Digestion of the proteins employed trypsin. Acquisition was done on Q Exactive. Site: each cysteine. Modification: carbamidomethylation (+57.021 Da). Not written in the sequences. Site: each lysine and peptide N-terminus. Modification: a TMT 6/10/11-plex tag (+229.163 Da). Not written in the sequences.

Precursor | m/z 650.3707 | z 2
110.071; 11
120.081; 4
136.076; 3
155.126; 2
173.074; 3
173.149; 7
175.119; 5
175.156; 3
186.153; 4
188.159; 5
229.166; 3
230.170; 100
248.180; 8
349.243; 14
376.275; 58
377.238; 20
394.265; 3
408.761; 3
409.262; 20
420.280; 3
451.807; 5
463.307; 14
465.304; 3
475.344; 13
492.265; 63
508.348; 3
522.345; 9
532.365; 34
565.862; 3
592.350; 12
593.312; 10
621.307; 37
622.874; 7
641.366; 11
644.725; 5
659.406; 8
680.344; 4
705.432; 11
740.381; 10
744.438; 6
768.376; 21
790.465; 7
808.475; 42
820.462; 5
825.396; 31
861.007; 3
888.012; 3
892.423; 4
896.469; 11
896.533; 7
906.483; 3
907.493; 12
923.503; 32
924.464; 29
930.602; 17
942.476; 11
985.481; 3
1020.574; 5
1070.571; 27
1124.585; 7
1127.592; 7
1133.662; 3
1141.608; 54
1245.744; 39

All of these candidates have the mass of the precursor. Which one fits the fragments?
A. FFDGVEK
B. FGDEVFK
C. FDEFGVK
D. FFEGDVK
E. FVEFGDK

C, that is, FDEFGVK. Counting the matched b and y ions gives 4 for A, 4 for B, 11 for C, 6 for D and 4 for E.

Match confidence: 0.99
Labelled peaks: 120.081 immonium F | 230.170 intact tag | 349.243 a1 | 376.275 y1 | 377.238 b1 | 475.344 y2 | 492.265 b2 | 532.365 y3 | 593.312 a3 | 621.307 b3 | 641.366 prec-H2O^2 | 740.381 a4 | 768.376 b4 | 790.465 y5-H2O | 808.475 y5 | 825.396 b5 | 896.469 a6 | 906.483 y6-NH3 | 923.503 y6 | 924.464 b6